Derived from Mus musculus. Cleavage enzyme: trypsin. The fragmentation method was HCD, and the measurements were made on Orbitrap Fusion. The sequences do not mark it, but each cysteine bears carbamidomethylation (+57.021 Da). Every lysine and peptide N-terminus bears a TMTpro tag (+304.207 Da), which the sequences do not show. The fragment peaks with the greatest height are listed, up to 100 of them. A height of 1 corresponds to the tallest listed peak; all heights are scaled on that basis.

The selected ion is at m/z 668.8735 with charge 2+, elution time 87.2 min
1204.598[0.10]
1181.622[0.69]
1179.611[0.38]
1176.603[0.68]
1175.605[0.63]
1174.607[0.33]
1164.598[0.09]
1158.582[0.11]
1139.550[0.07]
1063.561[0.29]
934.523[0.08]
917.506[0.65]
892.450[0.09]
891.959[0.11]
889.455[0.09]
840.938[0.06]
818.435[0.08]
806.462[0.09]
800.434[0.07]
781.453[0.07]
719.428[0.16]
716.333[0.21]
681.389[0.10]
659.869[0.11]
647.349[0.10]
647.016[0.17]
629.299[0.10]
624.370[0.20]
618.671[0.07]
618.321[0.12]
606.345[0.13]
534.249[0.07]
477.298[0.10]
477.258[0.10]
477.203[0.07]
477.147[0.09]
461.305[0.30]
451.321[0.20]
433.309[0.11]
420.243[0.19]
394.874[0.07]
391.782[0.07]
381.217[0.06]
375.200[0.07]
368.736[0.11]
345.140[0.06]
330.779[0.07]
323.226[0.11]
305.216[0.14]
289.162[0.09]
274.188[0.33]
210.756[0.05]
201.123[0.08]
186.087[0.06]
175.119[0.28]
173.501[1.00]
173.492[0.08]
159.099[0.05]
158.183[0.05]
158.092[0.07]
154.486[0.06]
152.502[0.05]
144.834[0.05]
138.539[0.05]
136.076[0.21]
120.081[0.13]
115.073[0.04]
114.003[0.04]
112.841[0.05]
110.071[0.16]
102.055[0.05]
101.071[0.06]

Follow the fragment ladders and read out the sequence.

Precursor m/z 668.8735 at 2+ works out to 1335.732 Da neutral mass.

y ladder from the C-terminus, baseline water + proton = 19.018:
y1 175.119: +156.101 = R
y2 274.188: +99.069 = V
y(n) 618.321: +344.133 = a gap that this step does not resolve
y(n) 818.435: +200.114 = tentatively L/I + S, or T + V, order unknown
y(n) 917.506: +99.071 = V
Mass difference, last y ion to MH+: 419.23 = D with the terminal +304.21

Reading from the N-terminal end, the b series starts at a proton (1.007):
b1 420.243: +419.236 = D with the terminal +304.21
b3 606.345: +186.102 = tentatively S + V, order unknown
b4 719.428: +113.083 = L/I
b5 806.462: +87.034 = S
b6 934.523: +128.061 = Q
b7 1063.561: +129.038 = E
Gap between the last b ion and the whole peptide (MH+, less water): 255.17 = tentatively R + V, order unknown

The complement of y 818.435 lies 87.03 from b 606.345: S

matched_peptide = DVSLSQEVR; calculated_mass = 1335.732 Da. The ladders do not distinguish L from I.

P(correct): 99%
Interpreted peaks:
ion	m/z
Q immonium	101.071
E immonium	102.055
y1-17	158.092
y1	175.119
y2	274.188
whole tag	305.216
int. SQE	345.140
b1	420.243
b3	606.345
y5	618.321
parent-18^2	659.869
b4	719.428
y7-18	800.434
b5	806.462
y7	818.435
y8	917.506
b6	934.523
b7	1063.561